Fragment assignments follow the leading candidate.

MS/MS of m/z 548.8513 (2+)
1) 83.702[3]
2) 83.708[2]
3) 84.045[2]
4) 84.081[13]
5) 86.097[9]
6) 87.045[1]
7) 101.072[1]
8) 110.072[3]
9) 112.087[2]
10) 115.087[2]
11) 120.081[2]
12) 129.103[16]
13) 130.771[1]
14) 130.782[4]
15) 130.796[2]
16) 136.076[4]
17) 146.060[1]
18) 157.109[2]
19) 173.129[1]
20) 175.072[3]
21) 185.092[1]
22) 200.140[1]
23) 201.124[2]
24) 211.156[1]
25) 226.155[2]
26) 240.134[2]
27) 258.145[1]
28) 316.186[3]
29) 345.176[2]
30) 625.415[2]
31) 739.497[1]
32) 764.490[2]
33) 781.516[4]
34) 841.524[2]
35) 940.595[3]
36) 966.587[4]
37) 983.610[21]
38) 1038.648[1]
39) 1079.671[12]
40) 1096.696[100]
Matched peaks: {"84.045": "immonium Q-NH3", "84.081": "immonium K-NH3", "86.097": "immonium L/I", "101.072": "immonium Q", "112.087": "immonium R-NH3", "201.124": "y2-H2O", "316.186": "y3", "625.415": "b5", "764.490": "b6-NH3", "781.516": "b6", "841.524": "y7", "940.595": "y8", "1096.696": "p"}
Best hit: RVQKIRPSI (0.90)
Formula: C48H89N17O12
Intensity explained: 59%
Bond coverage: 4 of 8
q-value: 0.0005
Source protein: Thioredoxin-interacting protein (TXNIP, Q9H3M7)
Measured neutral mass: 1095.688 Da
Stretches of unproven order: Q3-I5, P7-I9

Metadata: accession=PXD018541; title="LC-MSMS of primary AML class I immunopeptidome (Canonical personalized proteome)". The sample comes from Homo sapiens. Sample conditions: material: leukemic blasts; clinical group: acute myeloid leukemia; extract: MHC class I peptides. Data were acquired on peptides that had not been treated with a protease. Which instrument? Q Exactive HF.